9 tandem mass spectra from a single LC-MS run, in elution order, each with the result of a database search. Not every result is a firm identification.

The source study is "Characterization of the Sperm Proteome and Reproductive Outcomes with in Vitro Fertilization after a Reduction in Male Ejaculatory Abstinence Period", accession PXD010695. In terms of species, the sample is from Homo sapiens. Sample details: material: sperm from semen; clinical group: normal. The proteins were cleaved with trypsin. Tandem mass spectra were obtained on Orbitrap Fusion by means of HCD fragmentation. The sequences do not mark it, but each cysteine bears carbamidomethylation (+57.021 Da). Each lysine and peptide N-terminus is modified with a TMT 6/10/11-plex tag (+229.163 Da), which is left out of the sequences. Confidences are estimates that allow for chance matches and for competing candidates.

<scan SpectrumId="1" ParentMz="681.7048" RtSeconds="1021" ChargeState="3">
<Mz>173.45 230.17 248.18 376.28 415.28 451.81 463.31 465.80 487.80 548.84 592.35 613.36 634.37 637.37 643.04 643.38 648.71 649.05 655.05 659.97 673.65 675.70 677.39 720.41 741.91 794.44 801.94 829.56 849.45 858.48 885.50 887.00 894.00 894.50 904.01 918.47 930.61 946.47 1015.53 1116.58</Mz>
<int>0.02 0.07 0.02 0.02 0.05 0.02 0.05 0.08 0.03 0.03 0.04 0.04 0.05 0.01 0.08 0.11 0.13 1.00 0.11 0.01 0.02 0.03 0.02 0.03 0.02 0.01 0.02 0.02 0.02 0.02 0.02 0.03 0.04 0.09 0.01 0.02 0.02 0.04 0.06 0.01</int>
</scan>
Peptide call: IKETPS(ph)EQESK
Match confidence: 98%
Modified residues: phosphorylation on S6
Annotated peaks: 230.17 -> tag ion, 376.28 -> y1, 415.28 -> b3^2, 463.31 -> y2, 465.80 -> b4^2, 548.84 -> b6-H3PO4^2, 592.35 -> y3, 613.36 -> b7-H3PO4^2, 649.05 -> precursor-H3PO4^3, 675.70 -> precursor-H2O^3, 677.39 -> b8-H3PO4^2, 720.41 -> y4, 741.91 -> b9-H3PO4^2, 801.94 -> y10-H3PO4^2, 829.56 -> b3, 849.45 -> y5, 918.47 -> y6-H3PO4, 930.61 -> b4, 1015.53 -> y7-H3PO4, 1116.58 -> y8-H3PO4

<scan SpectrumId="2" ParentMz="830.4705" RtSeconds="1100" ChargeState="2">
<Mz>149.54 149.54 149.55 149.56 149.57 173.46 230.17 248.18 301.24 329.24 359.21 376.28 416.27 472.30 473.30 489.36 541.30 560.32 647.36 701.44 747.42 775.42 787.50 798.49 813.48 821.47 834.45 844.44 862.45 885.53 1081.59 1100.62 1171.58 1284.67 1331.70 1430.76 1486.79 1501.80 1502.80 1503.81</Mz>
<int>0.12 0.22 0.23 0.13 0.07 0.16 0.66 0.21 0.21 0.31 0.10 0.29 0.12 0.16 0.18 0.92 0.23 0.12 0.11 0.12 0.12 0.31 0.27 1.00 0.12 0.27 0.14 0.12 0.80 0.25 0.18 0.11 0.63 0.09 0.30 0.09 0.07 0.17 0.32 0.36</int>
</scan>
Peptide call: VSGSSQSPPN(deam)LK
Match confidence: 99%
Modified residues: deamidation on N10
Annotated peaks: 230.17 -> tag ion, 301.24 -> a1, 329.24 -> b1, 376.28 -> y1, 416.27 -> b2, 473.30 -> b3, 489.36 -> y2, 560.32 -> b4, 647.36 -> b5, 701.44 -> y4, 747.42 -> a6, 775.42 -> b6, 798.49 -> y5, 821.47 -> precursor-H2O^2, 834.45 -> a7, 844.44 -> b7-H2O, 862.45 -> b7, 885.53 -> y6, 1100.62 -> y8, 1171.58 -> b10, 1284.67 -> b11, 1331.70 -> y11

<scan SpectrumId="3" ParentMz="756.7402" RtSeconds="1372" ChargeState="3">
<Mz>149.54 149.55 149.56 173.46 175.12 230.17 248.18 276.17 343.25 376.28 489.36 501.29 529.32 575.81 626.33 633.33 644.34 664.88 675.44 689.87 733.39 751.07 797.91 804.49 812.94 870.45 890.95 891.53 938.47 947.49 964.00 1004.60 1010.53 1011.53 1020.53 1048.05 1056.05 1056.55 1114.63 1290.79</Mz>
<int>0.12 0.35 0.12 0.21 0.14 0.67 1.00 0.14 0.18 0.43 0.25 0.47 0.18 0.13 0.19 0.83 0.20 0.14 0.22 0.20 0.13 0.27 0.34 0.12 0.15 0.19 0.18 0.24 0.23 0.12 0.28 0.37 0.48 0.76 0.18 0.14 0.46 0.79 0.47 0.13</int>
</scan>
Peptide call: AIN(deam)DFQQSFQKPETR
Match confidence: 45%
Annotated peaks: 175.12 -> y1, 230.17 -> tag ion, 276.17 -> y2, 529.32 -> b3, 626.33 -> b4-H2O, 644.34 -> b4, 812.94 -> y11^2, 870.45 -> y12^2

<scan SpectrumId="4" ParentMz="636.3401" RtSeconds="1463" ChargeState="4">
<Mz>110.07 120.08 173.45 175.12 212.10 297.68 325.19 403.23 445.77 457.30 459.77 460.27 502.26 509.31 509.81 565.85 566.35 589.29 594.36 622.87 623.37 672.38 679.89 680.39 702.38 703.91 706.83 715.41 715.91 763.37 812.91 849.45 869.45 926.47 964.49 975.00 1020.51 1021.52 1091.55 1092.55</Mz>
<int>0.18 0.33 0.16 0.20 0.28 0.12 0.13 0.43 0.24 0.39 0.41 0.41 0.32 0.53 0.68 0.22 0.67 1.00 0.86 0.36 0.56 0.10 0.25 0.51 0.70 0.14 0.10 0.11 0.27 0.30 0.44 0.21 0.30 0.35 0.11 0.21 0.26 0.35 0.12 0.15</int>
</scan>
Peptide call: unidentified

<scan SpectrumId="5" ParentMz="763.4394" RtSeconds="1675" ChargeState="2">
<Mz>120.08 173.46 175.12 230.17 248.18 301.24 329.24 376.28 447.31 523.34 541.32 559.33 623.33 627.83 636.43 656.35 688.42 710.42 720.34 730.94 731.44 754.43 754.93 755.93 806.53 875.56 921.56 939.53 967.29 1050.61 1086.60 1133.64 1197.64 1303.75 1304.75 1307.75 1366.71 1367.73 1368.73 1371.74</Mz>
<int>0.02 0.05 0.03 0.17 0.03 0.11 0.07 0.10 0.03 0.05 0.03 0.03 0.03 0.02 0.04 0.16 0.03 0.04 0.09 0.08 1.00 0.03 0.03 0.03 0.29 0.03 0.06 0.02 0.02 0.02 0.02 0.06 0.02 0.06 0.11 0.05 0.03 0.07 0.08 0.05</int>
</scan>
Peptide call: VM(ox)EN(deam)GLLFK
Match confidence: 99%
Modified residues: oxidation on M2 and deamidation on N4
Annotated peaks: 120.08 -> F immonium, 230.17 -> tag ion, 301.24 -> a1, 329.24 -> b1, 376.28 -> y1, 523.34 -> y2, 541.32 -> b3-CH4SO, 636.43 -> y3, 656.35 -> b4-CH4SO, 720.34 -> b4, 731.44 -> precursor-CH4SO^2, 754.43 -> precursor-H2O^2, 754.93 -> precursor-NH3^2, 806.53 -> y5, 921.56 -> y6, 939.53 -> b7-CH4SO, 1050.61 -> y7, 1086.60 -> b8-CH4SO, 1133.64 -> y8-CH4SO, 1197.64 -> y8

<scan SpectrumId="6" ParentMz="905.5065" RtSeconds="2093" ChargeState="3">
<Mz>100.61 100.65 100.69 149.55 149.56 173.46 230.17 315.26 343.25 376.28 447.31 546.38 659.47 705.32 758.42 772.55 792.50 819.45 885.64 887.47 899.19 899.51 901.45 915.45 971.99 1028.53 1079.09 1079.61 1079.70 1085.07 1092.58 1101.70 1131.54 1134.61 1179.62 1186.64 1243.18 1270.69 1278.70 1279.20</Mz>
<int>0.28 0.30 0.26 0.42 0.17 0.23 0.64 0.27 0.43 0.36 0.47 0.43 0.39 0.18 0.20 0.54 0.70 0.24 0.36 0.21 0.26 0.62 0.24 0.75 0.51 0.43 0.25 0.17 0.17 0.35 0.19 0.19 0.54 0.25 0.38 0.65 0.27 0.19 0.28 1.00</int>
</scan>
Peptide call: unassigned

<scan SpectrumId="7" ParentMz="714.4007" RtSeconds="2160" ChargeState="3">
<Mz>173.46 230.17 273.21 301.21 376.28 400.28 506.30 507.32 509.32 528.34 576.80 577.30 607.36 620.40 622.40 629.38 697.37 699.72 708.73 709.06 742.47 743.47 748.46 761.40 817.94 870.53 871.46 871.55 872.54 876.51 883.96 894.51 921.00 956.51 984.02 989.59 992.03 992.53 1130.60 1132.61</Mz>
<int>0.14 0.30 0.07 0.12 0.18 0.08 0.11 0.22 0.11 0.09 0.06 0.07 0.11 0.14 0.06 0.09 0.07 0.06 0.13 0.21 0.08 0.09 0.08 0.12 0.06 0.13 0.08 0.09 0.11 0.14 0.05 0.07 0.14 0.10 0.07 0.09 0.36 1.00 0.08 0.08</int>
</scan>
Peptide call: AVQTLQMELQQIMK plus a sodium ion in place of a proton (+21.982 Da), site not determined
Match confidence: 90%
Annotated peaks: 230.17 -> tag ion, 273.21 -> a1, 301.21 -> b1, 376.28 -> y1, 400.28 -> b2, 507.32 -> y2, 528.34 -> b3, 620.40 -> y3, 629.38 -> b4, 708.73 -> precursor-NH3^3, 709.06 -> precursor-NH3^3 M+1, 742.47 -> b5, 748.46 -> y4, 870.53 -> b6, 871.46 -> y12^2, 921.00 -> y13^2, 989.59 -> y6

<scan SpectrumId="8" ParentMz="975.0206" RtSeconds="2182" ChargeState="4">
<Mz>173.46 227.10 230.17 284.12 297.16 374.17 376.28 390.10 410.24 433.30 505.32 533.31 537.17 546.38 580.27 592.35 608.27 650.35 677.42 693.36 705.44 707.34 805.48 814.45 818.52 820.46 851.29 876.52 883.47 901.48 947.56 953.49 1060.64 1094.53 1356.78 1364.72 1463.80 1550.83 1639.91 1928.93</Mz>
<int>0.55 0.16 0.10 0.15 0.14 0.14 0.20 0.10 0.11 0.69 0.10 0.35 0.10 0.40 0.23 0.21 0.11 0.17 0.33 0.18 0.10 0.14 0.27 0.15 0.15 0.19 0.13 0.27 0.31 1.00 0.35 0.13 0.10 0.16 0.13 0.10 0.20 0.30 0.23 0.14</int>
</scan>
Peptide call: TTTPPSSPPPTAVSPEFAYVPADPAQLAAQMLGK at M+1
Match confidence: 90%
Modified residues: only the fixed ones
Annotated peaks: 227.10 -> internal PE, 230.17 -> tag ion, 284.12 -> internal PAD, 297.16 -> internal PAQ, 374.17 -> internal PEF, 376.28 -> y1, 410.24 -> internal PAQL, 433.30 -> y2, 505.32 -> a3, 533.31 -> b3, 546.38 -> y3, 580.27 -> internal PADPAQ, 608.27 -> internal PEFAY, 677.42 -> y4, 707.34 -> internal PEFAYV, 805.48 -> y5, 814.45 -> b6, 820.46 -> y14^2, 876.52 -> y6, 883.47 -> b7-H2O, 901.48 -> b7, 947.56 -> y7, 1060.64 -> y8, 1356.78 -> y11, 1364.72 -> b12, 1463.80 -> b13, 1550.83 -> b14, 1639.91 -> y14

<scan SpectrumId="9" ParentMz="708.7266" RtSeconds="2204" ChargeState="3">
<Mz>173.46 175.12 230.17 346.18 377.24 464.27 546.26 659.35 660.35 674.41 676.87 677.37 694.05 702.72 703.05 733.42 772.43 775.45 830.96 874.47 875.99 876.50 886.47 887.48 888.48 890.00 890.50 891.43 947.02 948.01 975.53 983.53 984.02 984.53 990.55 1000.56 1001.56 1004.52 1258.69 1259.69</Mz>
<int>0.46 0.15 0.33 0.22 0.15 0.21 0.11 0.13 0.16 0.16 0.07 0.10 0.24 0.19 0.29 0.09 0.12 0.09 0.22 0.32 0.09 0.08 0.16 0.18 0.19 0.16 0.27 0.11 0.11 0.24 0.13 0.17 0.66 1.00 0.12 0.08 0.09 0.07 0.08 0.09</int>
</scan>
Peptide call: unknown